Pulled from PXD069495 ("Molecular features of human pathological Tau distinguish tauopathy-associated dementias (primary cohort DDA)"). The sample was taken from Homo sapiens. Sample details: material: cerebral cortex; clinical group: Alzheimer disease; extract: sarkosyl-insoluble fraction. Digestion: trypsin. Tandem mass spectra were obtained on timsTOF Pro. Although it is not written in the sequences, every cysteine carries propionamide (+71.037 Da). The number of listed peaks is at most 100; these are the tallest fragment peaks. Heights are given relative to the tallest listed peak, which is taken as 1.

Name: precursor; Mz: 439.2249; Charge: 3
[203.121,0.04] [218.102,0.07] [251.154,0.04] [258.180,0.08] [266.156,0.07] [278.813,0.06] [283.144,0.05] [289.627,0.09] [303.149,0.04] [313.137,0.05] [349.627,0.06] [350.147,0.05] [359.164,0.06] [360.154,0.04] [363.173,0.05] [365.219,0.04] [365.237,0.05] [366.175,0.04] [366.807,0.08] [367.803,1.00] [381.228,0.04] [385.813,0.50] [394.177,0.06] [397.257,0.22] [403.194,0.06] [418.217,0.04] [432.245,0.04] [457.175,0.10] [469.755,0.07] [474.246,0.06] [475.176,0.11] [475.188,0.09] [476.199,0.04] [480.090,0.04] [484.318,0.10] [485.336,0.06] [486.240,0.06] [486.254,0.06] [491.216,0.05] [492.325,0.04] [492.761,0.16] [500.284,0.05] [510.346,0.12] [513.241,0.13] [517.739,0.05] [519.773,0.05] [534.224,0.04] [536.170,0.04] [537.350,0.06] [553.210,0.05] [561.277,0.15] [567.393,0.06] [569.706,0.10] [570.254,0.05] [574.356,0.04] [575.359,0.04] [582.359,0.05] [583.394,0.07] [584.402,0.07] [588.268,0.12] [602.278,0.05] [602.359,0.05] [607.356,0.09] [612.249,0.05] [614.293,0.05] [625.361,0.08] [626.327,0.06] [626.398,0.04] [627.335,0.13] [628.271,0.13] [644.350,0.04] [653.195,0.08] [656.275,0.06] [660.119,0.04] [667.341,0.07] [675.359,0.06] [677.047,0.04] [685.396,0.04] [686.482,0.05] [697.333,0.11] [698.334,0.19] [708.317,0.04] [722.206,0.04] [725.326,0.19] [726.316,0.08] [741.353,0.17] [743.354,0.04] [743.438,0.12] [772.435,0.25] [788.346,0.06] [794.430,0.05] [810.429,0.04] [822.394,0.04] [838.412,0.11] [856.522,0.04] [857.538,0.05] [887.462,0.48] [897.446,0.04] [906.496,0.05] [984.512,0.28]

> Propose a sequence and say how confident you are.
ISMPDFDLHLK (confidence 90%)

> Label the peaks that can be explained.
y3 = 397.26 | y8++ = 492.76 | y4 = 510.35 | y5-H2O = 607.36 | y5 = 625.36 | y6 = 772.44 | y7 = 887.46 | y8 = 984.51

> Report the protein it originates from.
Neuroblast differentiation-associated protein AHNAK (AHNAK, Q09666), residues 2579 to 2589.

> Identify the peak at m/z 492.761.
mz=492.761; ion=y8++; description=the last 8 residues (PDFDLHLK), charge 2+